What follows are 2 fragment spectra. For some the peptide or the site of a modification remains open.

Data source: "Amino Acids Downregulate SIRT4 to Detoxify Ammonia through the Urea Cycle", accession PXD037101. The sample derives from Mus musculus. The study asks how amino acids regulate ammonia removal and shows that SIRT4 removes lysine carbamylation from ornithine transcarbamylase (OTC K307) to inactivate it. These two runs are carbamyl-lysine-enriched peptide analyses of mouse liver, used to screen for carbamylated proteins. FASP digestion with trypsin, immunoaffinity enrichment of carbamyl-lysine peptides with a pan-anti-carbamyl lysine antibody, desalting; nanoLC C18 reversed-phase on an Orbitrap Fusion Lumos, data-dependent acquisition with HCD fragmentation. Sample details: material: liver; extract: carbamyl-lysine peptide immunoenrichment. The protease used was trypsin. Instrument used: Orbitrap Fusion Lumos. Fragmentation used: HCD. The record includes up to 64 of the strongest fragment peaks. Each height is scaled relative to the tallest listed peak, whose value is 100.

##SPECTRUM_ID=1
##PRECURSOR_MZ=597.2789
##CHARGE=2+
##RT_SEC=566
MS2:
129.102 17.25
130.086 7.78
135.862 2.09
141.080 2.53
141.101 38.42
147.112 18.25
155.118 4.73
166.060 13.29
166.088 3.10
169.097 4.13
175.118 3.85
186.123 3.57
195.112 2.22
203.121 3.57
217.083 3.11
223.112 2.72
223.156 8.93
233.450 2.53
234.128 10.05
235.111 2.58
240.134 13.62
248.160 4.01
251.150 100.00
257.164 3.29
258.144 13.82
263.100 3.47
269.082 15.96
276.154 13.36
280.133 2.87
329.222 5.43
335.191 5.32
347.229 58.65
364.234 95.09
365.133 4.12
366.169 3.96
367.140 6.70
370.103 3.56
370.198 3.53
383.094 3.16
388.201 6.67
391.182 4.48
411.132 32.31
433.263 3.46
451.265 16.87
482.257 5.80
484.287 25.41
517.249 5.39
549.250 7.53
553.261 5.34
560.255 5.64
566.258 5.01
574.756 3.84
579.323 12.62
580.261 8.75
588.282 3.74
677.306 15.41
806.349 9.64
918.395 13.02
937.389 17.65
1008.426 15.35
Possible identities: {"K[Carbamidomethyl]AMEGAGTDEK": "fair, 80%", "[Carbamidomethyl]-KAMEGAGTDEK": "speculative, 5%"}
Positional isomers that this scan does not fully resolve.
Fragment assignments (first sequence): {"147.112": "y1", "276.154": "y2", "391.182": "y3", "549.250": "y5", "677.306": "y7", "806.349": "y8", "937.389": "y9", "1008.426": "y10", "388.201": "b3", "517.249": "b4", "918.395": "b9", "129.102": "y1-H2O", "130.086": "y1-NH3", "258.144": "y2-H2O", "240.134": "b2-NH3"}

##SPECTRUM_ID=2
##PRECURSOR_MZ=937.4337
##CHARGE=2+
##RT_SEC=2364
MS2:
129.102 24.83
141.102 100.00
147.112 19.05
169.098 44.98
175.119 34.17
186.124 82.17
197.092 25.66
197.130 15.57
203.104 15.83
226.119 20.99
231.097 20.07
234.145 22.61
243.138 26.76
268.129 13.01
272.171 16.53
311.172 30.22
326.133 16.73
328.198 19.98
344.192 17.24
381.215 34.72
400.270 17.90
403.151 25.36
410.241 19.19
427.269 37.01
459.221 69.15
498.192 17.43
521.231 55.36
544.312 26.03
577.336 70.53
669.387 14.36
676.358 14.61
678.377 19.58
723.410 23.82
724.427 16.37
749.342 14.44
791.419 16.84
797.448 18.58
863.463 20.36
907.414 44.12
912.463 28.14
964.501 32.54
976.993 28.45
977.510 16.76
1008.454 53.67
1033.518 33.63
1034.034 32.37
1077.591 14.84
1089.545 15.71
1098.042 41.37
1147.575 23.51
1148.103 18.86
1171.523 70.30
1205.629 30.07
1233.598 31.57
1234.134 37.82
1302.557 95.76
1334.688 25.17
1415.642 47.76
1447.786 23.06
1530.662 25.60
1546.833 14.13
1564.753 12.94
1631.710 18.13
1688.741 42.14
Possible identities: {"K[Carbamidomethyl]GTDIMYTGTLDC[Carbamidomethyl]WR": "fair, 70%", "[Carbamidomethyl]-KGTDIMYTGTLDC[Carbamidomethyl]WR": "speculative, 15%"}
Positional isomers that this scan does not fully resolve.
Taxon: Mus musculus
Fragment assignments (first sequence): {"175.119": "y1", "521.231": "y3", "749.342": "y5", "907.414": "y7", "1008.454": "y8", "1171.523": "y9", "1302.557": "y10", "1415.642": "y11", "1530.662": "y12", "1631.710": "y13", "1688.741": "y14", "344.192": "b3", "459.221": "b4", "226.119": "b2-NH3"}